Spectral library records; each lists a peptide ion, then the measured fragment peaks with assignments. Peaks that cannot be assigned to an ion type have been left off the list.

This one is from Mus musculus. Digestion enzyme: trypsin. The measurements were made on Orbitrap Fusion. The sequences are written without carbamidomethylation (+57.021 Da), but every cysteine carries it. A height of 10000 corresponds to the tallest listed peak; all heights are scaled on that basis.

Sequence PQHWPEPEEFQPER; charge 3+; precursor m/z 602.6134
401.215|10000 <y(3)> / 1031.489|8549 <y(8)> / 676.343|8235 <y(5)> / 227.102|6946 <internal-PE> / 805.383|6817 <y(6)> / 363.180|6641 <b(3)> / 120.081|6480 <immonium F> / 934.426|6365 <y(7)> / 175.119|6361 <y(1)> / 549.256|5728 <b(4)> /
529.272|5162 <y(4)> / 775.362|4967 <b(6)> / 199.108|4137 <internal-PE-28> / 226.118|3906 <b(2)> / 159.091|3206 <immonium W> / 452.206|2914 <internal-QHW>
Match probability: 99%